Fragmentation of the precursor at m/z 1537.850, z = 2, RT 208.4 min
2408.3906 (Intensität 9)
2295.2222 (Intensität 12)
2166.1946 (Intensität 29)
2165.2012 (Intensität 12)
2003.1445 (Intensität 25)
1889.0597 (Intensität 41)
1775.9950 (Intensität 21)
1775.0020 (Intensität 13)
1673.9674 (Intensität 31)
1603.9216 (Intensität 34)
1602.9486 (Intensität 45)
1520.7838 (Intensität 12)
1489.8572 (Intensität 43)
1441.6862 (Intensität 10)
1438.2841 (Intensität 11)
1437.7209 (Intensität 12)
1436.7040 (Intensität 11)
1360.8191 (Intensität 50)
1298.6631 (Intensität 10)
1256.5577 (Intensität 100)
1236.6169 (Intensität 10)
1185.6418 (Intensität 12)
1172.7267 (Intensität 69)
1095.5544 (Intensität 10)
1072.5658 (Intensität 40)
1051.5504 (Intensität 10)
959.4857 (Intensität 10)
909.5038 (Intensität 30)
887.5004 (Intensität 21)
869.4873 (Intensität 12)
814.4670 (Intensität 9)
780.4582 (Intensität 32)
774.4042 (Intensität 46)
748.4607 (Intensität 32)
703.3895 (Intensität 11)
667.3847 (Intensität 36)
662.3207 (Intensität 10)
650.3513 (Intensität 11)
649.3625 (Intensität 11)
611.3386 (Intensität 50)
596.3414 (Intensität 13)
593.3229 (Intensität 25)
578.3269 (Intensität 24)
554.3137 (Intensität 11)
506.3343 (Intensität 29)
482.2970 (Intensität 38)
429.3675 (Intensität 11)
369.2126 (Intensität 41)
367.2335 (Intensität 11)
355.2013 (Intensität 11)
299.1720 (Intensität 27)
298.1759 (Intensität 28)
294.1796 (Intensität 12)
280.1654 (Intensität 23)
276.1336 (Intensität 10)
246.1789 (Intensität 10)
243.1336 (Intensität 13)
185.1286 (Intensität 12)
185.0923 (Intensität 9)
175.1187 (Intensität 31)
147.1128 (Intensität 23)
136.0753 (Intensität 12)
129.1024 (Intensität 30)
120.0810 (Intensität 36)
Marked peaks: 120.08: imm F, 129.10: y1-H2O, 136.08: imm Y, 147.11: y1, 185.09: int PS, 185.13: int IA, 243.13: int LE, 246.18: y2, 280.17: int PSI-H2O, 298.18: int PSI, 299.17: b3, 369.21: int PSIA, 482.30: int PSIAL, 506.33: y4, 578.33: b6-H2O, 596.34: b6, 611.34: int PSIALE, 649.36: b7-H2O, 650.35: b7-NH3, 667.38: b7, 748.46: y6, 780.46: b8, 909.50: b9, 1072.57: b10, 1172.73: y10, 1185.64: b11, 1360.82: y12, 1489.86: y13, 1602.95: y14, 1673.97: y15, 1775.00: y16, 1776.00: y16 13C, 1889.06: y17, 2165.20: y19, 2166.19: y19 13C
Potential peptides:
1) IGQPSIALEYINTAIESTPTLIELFLVK with an M+1 precursor | low
2) IGQPSIALEYIN(deam)TAIESTPTLIELFLVK | very low
Deamidation and a 13C precursor both add about 1 Da.
Protein match: N-alpha-acetyltransferase 15, NatA auxiliary subunit (NAA15, Q9BXJ9); Protein's organism: Homo sapiens

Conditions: This one is from Homo sapiens. Sample details: run type: fraction series; strain: HEK293; material: cells; dose: 250 µg peptide; fraction: 03. Proteolytic enzyme: trypsin. Ions fragmented via HCD.